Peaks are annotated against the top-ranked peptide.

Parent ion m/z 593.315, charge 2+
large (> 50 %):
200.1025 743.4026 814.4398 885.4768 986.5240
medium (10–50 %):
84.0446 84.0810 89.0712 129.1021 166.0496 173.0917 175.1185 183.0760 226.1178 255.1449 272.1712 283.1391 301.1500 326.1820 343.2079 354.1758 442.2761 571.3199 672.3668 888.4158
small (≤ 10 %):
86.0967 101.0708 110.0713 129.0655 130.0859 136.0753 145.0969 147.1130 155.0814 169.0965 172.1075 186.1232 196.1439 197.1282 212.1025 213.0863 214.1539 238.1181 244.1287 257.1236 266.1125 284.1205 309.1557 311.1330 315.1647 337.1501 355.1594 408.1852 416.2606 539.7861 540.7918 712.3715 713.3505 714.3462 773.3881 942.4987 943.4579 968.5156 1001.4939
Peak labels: 175.1185 y1 | 272.1712 y2 | 343.2079 y3 | 442.2761 y4 | 571.3199 y5 | 672.3668 y6 | 743.4026 y7 | 814.4398 y8 | 885.4768 y9 | 986.5240 y10 | 200.1025 b2 | 301.1500 b3 | 255.1449 y2-NH3 | 326.1820 y3-NH3 | 968.5156 y10-H2O | 183.0760 b2-NH3 | 283.1391 b3-H2O | 284.1205 b3-NH3 | 354.1758 b4-H2O | 355.1594 b4-NH3 | 172.1075 a2 | 145.0969 int. TA-CO | 155.0814 int. TA-H2O | 169.0965 int. AP | 173.0917 int. TA | 226.1178 int. TAA-H2O | 244.1287 int. TAA | 315.1647 int. TAAA | 84.0446 imm(E-H2O) | 101.0708 imm(Q)
Candidate peptides:
1. AQTAAATEVAPR (0.99)
Calculated mass: 1184.6149 Da
Stretches of unproven order: A1-Q2

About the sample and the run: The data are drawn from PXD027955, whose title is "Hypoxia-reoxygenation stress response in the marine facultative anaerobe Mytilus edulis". Sample from Mytilus edulis. The sample: material: digestive gland mitochondria; extract: phosphoprotein enrichment; treatment: hypoxia-reoxygenation (10 min anoxia, 15 min reoxygenation). For digestion, trypsin was used. Run on Q Exactive.